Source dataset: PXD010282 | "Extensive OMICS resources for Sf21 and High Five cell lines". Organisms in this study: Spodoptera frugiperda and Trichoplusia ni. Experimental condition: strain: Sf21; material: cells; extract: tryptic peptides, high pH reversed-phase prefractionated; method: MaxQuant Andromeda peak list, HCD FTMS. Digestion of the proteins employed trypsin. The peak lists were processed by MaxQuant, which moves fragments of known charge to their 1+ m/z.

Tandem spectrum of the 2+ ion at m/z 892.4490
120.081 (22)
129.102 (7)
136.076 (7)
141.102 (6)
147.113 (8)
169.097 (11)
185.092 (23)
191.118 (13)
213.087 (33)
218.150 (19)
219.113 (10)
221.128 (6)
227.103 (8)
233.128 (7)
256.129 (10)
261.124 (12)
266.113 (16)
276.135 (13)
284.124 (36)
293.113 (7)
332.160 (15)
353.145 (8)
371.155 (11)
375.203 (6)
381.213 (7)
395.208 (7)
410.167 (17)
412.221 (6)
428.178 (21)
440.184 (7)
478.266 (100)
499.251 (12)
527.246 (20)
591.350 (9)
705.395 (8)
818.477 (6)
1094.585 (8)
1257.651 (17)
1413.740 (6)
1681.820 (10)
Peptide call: DPASGVYEFLNIPYAK
Confidence in the match: very high
Next best: -
Mass error: +0.3 ppm
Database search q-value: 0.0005
Precursor neutral mass: 1782.883 Da
Order not fixed by the main ion series: D1-P2, E8-F9
Explained peaks:
120.08: Imm-F
129.10: y1-H2O
136.08: Imm-Y
141.10: internal PA-CO
147.11: y1
169.10: internal PA
185.09: a2
213.09: b2
218.15: y2
233.13: internal PY-CO
256.13: a3
261.12: internal PY
266.11: b3-H2O
284.12: b3
293.11: internal YE
332.16: internal PYA
353.15: b4-H2O
371.16: b4
375.20: internal FLN
381.21: y3
410.17: b5-H2O
412.22: internal PASGV
428.18: b5
440.18: internal YEF
478.27: y4
499.25: a6
527.25: b6
591.35: y5
705.40: y6
818.48: y7
1094.59: y9
1257.65: y10
1413.74: y12